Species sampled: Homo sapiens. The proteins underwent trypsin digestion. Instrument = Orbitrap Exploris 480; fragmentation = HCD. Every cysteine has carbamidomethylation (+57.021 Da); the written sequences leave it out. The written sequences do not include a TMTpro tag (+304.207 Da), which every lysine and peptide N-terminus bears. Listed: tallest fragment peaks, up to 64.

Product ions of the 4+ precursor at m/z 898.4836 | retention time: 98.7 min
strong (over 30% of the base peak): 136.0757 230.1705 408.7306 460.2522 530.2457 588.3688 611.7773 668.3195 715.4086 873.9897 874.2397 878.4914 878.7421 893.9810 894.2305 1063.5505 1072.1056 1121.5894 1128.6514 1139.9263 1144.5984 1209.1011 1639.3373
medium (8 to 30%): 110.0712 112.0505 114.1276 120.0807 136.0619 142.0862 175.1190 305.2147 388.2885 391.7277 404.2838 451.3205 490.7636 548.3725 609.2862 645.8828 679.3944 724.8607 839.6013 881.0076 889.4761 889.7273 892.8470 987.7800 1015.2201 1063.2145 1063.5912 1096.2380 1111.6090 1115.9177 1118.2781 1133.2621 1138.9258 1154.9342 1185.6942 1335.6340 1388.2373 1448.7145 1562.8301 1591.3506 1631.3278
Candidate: VSSTHY[Phospho]YLLPERPPYLDKYEK, probability 98%
Mods: phosphorylation on Y6
Formula: C146[13C]21H256N31[15N]6O47P
Calculated mass: 3589.9044 Da
Precursor mass error: +0.3 ppm
Matched intensity: 44%
Protein match: ERBB receptor feedback inhibitor 1 (ERRFI1, Q9UJM3)
Location: 389-409
Neutral mass: 3589.905 Da
Peak assignments: 451.3205 is y(1)+ | 588.3688 is y(4)++ | 645.8828 is y(5)++ | 881.0076 is y(9)++ | 1072.1056 is y(12)++ | 1128.6514 is y(13)++ | 1388.2373 is y(16)++ | 1063.2145 is y(20)+++ | 404.2838 is b(1)+ | 679.3944 is b(4)+ | 408.7306 is b(5)++ | 530.2457 is b(6)++ | 611.7773 is b(7)++ | 1335.6340 is b(8)+ | 668.3195 is b(8)++ | 1448.7145 is b(9)+ | 724.8607 is b(9)++ | 1063.5912 is y(12)-NH3++ | 873.9897 is prec-H3PO4++++ | 893.9810 is prec-H2O++++ | 894.2305 is prec-NH3++++ | 110.0712 is H immonium | 136.0757 is Y immonium | 305.2147 is tag ion | 874.2397 is prec-H3PO4++++ iso1